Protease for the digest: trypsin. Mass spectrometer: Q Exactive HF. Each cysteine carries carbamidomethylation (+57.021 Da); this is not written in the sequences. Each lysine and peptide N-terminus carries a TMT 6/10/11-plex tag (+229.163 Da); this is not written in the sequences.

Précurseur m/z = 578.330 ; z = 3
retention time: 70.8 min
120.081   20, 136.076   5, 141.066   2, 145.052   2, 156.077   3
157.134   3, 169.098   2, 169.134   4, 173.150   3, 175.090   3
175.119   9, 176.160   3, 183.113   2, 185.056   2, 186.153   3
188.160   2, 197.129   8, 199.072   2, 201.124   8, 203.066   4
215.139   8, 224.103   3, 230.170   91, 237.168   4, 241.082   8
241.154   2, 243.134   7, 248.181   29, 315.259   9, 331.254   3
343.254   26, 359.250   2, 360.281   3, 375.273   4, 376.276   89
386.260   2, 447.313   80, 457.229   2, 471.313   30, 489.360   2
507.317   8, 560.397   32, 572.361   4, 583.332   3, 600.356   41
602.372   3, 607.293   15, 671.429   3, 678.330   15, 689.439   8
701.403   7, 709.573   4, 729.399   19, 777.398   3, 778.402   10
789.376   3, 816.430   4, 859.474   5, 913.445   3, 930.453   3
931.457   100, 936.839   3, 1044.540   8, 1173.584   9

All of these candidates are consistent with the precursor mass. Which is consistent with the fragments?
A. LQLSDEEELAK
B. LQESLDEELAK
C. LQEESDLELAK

C; LQEESDLELAK.

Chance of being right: 99%
Matched peaks:
- 931.46: b6
- 230.17: intact tag
- 376.28: y1
- 447.31: y2
- 600.36: b3
- 560.40: y3
- 471.31: b2
- 343.25: b1
- 729.40: b4
- 1173.58: b8
- 315.26: a1
- 215.14: int. LE-CO
- 689.44: y4
- 1044.54: b7
- 243.13: int. LE
- 701.40: a4
- 816.43: b5
- 203.07: int. SD
- 572.36: a3
- 913.45: b6-H2O
- 583.33: b3-NH3
- 671.43: y4-H2O
- 359.25: y1-NH3
- 185.06: int. SD-H2O